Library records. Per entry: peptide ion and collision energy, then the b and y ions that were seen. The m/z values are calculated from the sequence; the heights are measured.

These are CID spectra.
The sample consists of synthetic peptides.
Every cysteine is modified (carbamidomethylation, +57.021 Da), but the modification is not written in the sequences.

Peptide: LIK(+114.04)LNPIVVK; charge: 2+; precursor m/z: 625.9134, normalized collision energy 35
1) (227.175,3) = b2
2) (246.181,5) = y2
3) (345.250,5) = y3
4) (453.792,1) = b7 2+
5) (469.313,30) = b3
6) (503.326,2) = b8 2+
7) (512.829,100) = y8 2+
8) (555.386,16) = y5
9) (569.371,29) = y9 2+
10) (582.397,11) = b4
11) (669.429,30) = y6
12) (696.440,6) = b5
13) (782.513,56) = y7
14) (906.577,5) = b7
15) (1005.646,9) = b8
16) (1024.651,22) = y8
17) (1104.714,6) = b9

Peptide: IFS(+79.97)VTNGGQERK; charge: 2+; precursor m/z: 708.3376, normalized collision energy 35
1) (261.160,26) = b2
2) (303.214,41) = y2
3) (337.683,5) = y6 2+
4) (394.704,2) = y7 2+
5) (428.158,15) = b3
6) (432.257,10) = y3
7) (445.228,2) = y8 2+
8) (494.762,55) = y9 2+
9) (527.227,10) = b4
10) (560.315,8) = y4
11) (578.261,61) = y10 2+
12) (617.337,77) = y5
13) (628.274,33) = b5
14) (651.796,49) = y11 2+
15) (674.358,59) = y6
16) (742.317,11) = b6
17) (788.401,44) = y7
18) (799.339,16) = b7
19) (889.449,100) = y8
20) (984.419,5) = b9
21) (988.517,49) = y9
22) (1113.461,12) = b10
23) (1155.515,9) = y10
24) (1269.562,16) = b11

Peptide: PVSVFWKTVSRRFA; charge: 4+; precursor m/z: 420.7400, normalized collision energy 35
1) (197.128,4) = b2
2) (284.160,2) = b3
3) (322.194,1) = y8 3+
4) (368.217,2) = y6 2+
5) (383.229,9) = b4
6) (384.221,7) = y9 3+
7) (393.224,4) = y3
8) (433.244,17) = y10 3+
9) (466.266,7) = y11 3+
10) (481.945,1) = b12 3+
11) (482.788,24) = y8 2+
12) (495.277,100) = y12 3+
13) (522.797,7) = b9 2+
14) (528.300,54) = y13 3+
15) (530.297,5) = b5
16) (530.968,3) = b13 3+
17) (575.828,14) = y9 2+
18) (649.362,17) = y10 2+
19) (698.896,8) = y11 2+
20) (742.412,9) = y12 2+

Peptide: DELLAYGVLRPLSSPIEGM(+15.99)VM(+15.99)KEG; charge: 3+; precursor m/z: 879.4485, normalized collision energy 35
1) (333.177,3) = y3
2) (358.161,12) = b3
3) (392.172,1) = y7 2+
4) (456.694,3) = y8 2+
5) (471.245,10) = b4
6) (480.212,2) = y4
7) (513.236,2) = y9 2+
8) (542.282,14) = b5
9) (561.762,6) = y10 2+
10) (565.814,17) = b10 2+
11) (579.281,5) = y5
12) (605.278,4) = y11 2+
13) (614.340,3) = b11 2+
14) (648.794,4) = y12 2+
15) (670.882,6) = b12 2+
16) (705.345,23) = b6
17) (714.398,12) = b13 2+
18) (726.316,6) = y6
19) (753.863,100) = y14 2+
20) (757.914,19) = b14 2+
21) (762.367,9) = b7
22) (783.338,27) = y7
23) (806.441,22) = b15 2+
24) (831.913,83) = y15 2+
25) (861.435,93) = b8
26) (862.983,10) = b16 2+
27) (888.455,8) = y16 2+
28) (912.380,7) = y8
29) (927.504,4) = b17 2+
30) (937.989,20) = y17 2+
31) (966.500,79) = y18 2+
32) (974.519,22) = b9
33) (1025.464,3) = y9
34) (1029.532,4) = b19 2+
35) (1048.032,74) = y19 2+
36) (1079.067,4) = b20 2+
37) (1083.550,69) = y20 2+
38) (1122.517,7) = y10
39) (1130.620,52) = b10
40) (1140.092,34) = y21 2+
41) (1152.584,11) = b21 2+
42) (1196.634,10) = y22 2+
43) (1209.549,5) = y11
44) (1216.632,7) = b22 2+
45) (1227.673,3) = b11
46) (1261.156,1) = y23 2+
47) (1296.581,4) = y12
48) (1340.757,2) = b12
49) (1409.665,2) = y13
50) (1427.789,4) = b13
51) (1506.718,22) = y14
52) (1514.821,3) = b14

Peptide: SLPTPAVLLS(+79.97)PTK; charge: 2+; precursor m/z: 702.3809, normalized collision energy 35
1) (345.213,2) = y3
2) (399.224,1) = b4
3) (454.746,1) = y8 2+
4) (503.273,4) = y9 2+
5) (512.212,3) = y4
6) (553.797,13) = y10 2+
7) (567.314,5) = b6
8) (602.323,100) = y11 2+
9) (625.296,2) = y5
10) (666.382,2) = b7
11) (738.380,3) = y6
12) (837.448,1) = y7
13) (1005.538,10) = y9
14) (1203.638,6) = y11

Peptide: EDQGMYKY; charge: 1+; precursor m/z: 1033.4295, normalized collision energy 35
1) (310.176,6) = y2
2) (373.135,2) = b3
3) (430.157,2) = b4
4) (473.239,29) = y3
5) (561.197,25) = b5
6) (604.280,6) = y4
7) (661.301,21) = y5
8) (724.261,51) = b6
9) (789.360,100) = y6
10) (852.356,30) = b7
11) (904.387,24) = y7

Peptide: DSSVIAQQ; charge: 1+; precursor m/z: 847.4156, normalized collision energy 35
1) (275.135,13) = y2
2) (346.172,39) = y3
3) (389.167,15) = b4
4) (459.256,36) = y4
5) (502.251,53) = b5
6) (558.325,8) = y5
7) (573.288,50) = b6
8) (645.357,12) = y6
9) (701.346,100) = b7
10) (732.389,2) = y7

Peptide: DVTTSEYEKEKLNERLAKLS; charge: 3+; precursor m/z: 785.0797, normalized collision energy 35
1) (316.150,3) = b3
2) (347.229,2) = y3
3) (522.314,2) = y9 2+
4) (586.362,7) = y10 2+
5) (633.273,2) = b6
6) (650.883,3) = y11 2+
7) (655.809,2) = b11 2+
8) (687.451,5) = y6
9) (712.351,37) = b12 2+
10) (769.373,2) = b13 2+
11) (796.336,2) = b7
12) (816.494,4) = y7
13) (860.983,23) = y14 2+
14) (911.945,2) = b15 2+
15) (925.379,20) = b8
16) (930.537,7) = y8
17) (968.487,5) = b16 2+
18) (969.021,55) = y16 2+
19) (1004.005,14) = b17 2+
20) (1019.544,50) = y17 2+
21) (1043.621,9) = y9
22) (1053.474,3) = b9
23) (1068.053,37) = b18 2+
24) (1070.068,100) = y18 2+
25) (1124.595,2) = b19 2+
26) (1171.716,2) = y10
27) (1182.516,4) = b10

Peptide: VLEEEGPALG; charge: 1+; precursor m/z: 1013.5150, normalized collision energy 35
1) (357.213,2) = y4
2) (414.235,3) = y5
3) (543.277,3) = y6
4) (600.288,2) = b5
5) (657.309,5) = b6
6) (672.320,3) = y7
7) (801.362,2) = y8
8) (825.399,19) = b8
9) (938.483,100) = b9

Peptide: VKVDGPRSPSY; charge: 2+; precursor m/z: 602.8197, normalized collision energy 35
1) (182.081,2) = y1
2) (228.171,19) = b2
3) (269.113,2) = y2
4) (327.239,14) = b3
5) (366.166,6) = y3
6) (376.724,1) = b7 2+
7) (382.190,1) = y7 2+
8) (442.266,41) = b4
9) (453.198,4) = y4
10) (468.767,4) = b9 2+
11) (489.238,2) = y9 2+
12) (499.287,6) = b5
13) (512.283,19) = b10 2+
14) (553.285,42) = y10 2+
15) (706.352,18) = y6
16) (752.441,6) = b7
17) (763.373,100) = y7
18) (839.473,7) = b8
19) (878.400,52) = y8
20) (977.469,87) = y9
21) (1023.558,1) = b10

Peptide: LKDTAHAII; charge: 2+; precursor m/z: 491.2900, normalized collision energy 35
1) (242.186,6) = b2
2) (245.186,5) = y2
3) (262.663,12) = y5 2+
4) (333.682,2) = b6 2+
5) (357.213,3) = b3
6) (369.201,14) = b7 2+
7) (425.743,100) = b8 2+
8) (434.748,15) = y8 2+
9) (453.282,5) = y4
10) (458.261,1) = b4
11) (524.319,2) = y5
12) (529.298,3) = b5
13) (625.367,3) = y6
14) (666.357,7) = b6
15) (737.394,15) = b7
16) (740.394,20) = y7
17) (850.478,8) = b8
18) (868.489,1) = y8